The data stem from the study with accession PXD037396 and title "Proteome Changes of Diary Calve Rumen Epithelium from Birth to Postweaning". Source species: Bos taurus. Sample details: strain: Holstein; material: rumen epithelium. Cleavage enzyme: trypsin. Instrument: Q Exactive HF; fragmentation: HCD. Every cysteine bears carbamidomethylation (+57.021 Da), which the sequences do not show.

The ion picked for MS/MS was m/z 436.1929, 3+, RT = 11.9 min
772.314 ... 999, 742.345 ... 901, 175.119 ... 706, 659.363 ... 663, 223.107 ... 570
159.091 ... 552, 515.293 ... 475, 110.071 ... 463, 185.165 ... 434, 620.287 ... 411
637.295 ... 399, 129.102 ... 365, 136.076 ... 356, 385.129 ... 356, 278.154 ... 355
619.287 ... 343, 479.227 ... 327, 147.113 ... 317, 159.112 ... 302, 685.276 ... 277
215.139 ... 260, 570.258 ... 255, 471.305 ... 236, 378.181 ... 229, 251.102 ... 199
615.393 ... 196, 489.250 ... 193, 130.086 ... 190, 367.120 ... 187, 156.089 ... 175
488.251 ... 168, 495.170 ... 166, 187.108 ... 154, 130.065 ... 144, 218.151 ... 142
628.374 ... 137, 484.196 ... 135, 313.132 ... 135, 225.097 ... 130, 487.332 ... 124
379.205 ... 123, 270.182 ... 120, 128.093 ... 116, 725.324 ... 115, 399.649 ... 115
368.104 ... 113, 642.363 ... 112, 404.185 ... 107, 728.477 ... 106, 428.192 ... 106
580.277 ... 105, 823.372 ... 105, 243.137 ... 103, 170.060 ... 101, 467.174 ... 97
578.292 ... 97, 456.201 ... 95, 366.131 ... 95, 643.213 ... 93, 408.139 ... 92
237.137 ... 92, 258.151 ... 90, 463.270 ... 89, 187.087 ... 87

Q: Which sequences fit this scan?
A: CSHVWGTTCAK
Posterior probability: 0.99

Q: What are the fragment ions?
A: 159.091 is imm W | 110.071 is imm H | 637.295 is y6 | 129.102 is y1-H2O | 385.129 is b3 | 619.287 is y6-H2O | 479.227 is y4 | 147.113 is y1 | 378.181 is y3 | 130.086 is y1-NH3 | 367.120 is b3-H2O | 218.151 is y2 | 484.196 is b4 | 580.277 is y5 | 823.372 is y7 | 456.201 is b8-H2O^2

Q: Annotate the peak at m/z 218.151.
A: Assignment for m/z 218.151: y2, i.e. the last 2 residues (AK), charge 1+.